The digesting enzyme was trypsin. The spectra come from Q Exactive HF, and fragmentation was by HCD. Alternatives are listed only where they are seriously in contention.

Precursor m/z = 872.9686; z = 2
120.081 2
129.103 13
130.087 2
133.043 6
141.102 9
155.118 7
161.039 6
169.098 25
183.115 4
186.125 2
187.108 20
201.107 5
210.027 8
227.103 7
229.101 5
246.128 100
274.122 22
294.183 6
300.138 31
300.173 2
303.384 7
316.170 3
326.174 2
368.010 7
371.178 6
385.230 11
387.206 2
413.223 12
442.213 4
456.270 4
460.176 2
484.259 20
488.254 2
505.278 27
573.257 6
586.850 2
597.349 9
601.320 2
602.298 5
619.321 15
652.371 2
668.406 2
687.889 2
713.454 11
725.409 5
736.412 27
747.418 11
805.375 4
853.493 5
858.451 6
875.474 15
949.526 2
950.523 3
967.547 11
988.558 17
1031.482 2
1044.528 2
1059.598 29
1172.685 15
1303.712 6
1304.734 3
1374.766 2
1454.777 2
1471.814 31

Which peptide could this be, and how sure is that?
C(cam)IPAMIAIQKNPNFK
Reliability: secure, 99%

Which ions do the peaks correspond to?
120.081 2 immonium F
129.103 13 y1-H2O
130.087 2 y1-NH3
133.043 6 a1
141.102 9 int. PA-CO
155.118 7 unassigned
161.039 6 unassigned
169.098 25 int. PA
183.115 4 unassigned
186.125 2 unassigned
187.108 20 unassigned
201.107 5 unassigned
210.027 8 unassigned
227.103 7 unassigned
229.101 5 unassigned
246.128 100 a2
274.122 22 b2
294.183 6 y2
300.138 31 int. PAM
300.173 2 unassigned
303.384 7 unassigned
316.170 3 int. AMI
326.174 2 unassigned
368.010 7 unassigned
371.178 6 b3
385.230 11 unassigned
387.206 2 int. AMIA
413.223 12 int. IPAM
442.213 4 b4
456.270 4 unassigned
460.176 2 unassigned
484.259 20 int. PAMIA
488.254 2 y4-NH3
505.278 27 y4
573.257 6 b5
586.850 2 y10^2+
597.349 9 int. PAMIAI
601.320 2 unassigned
602.298 5 y5-NH3
619.321 15 y5
652.371 2 y11^2+
668.406 2 unassigned
687.889 2 y12^2+
713.454 11 unassigned
725.409 5 unassigned
736.412 27 y13^2+
747.418 11 y6
805.375 4 unassigned
853.493 5 unassigned
858.451 6 y7-NH3
875.474 15 y7
949.526 2 unassigned
950.523 3 unassigned
967.547 11 unassigned
988.558 17 y8
1031.482 2 unassigned
1044.528 2 unassigned
1059.598 29 y9
1172.685 15 y10
1303.712 6 y11
1304.734 3 unassigned
1374.766 2 y12
1454.777 2 y13-NH3
1471.814 31 y13

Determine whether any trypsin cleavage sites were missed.
The number of missed sites is 1: after K10.

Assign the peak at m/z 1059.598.
m/z 1059.598 is y9: the last 9 residues (AIQKNPNFK), charge 1+.

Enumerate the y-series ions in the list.
y2, y4, y5, y6, y7, y8, y9, y10, y11, y12 and y13.

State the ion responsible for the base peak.
The peak at m/z 246.128 belongs to a2, i.e. the first 2 residues (CI), charge 1+, minus CO.